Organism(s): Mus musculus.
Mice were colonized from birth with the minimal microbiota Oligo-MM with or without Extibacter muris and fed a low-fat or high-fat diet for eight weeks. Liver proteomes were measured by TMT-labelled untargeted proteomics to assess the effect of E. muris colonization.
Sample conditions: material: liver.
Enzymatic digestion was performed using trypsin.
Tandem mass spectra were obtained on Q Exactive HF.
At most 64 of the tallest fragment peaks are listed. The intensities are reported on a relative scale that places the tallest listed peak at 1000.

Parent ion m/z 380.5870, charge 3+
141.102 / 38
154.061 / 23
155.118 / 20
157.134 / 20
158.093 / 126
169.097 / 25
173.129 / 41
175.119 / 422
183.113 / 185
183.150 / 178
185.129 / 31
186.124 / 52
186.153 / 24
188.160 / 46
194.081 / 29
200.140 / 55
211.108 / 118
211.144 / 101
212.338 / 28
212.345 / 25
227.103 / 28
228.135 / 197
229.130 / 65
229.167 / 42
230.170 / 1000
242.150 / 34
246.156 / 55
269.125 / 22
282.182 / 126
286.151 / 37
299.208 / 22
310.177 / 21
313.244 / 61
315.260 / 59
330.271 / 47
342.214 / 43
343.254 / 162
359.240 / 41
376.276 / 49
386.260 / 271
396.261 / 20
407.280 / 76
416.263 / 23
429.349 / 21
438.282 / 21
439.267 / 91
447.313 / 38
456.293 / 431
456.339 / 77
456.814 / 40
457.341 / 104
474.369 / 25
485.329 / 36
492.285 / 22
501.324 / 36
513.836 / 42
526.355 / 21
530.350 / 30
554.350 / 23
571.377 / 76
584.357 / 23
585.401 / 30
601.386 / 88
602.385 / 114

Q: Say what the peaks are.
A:
175.119	y1
246.156	y2
359.240	y3
456.293	y4
407.280	y5++
456.814	y6++
513.836	y7++
228.135	b2
158.093	y1-NH3
229.130	y2-NH3
342.214	y3-NH3
438.282	y4-H2O
439.267	y4-NH3
211.108	b2-NH3
310.177	b3-NH3
200.140	a2
299.208	a3
282.182	int PLA
571.377	int NVK(+229.16)
230.170	intact tag

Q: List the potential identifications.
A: LNVK(+229.16)PLAR
Chance of being right: 99%

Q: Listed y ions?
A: y1, y2, y3, y4, y5, y6 and y7.

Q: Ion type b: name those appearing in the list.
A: b2.

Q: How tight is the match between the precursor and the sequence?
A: Expected m/z 380.5869; deviation +0.2 ppm.

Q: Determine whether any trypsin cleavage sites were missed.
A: There are none.